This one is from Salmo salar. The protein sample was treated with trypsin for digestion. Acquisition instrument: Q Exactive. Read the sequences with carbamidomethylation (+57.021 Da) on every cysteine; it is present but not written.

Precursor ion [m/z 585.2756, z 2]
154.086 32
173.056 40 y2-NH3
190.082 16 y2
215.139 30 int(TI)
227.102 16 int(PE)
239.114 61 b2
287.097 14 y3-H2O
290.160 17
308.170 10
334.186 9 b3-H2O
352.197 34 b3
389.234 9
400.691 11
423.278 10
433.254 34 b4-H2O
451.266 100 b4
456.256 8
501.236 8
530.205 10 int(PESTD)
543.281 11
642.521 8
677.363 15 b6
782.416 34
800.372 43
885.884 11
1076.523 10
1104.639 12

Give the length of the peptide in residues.
Peptide length = 11 residues.

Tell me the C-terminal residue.
N = asparagine.

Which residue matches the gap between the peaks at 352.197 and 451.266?
The observed gap, 99.069, agrees with the residue mass of valine (V), 99.068.

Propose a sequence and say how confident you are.
1) HTIVPESTDGN (0.99)

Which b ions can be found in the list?
b2, b3, b4 and b6.

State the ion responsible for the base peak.
The annotation at m/z 451.266 is b4, which stands for the first 4 residues (HTIV), charge 1+.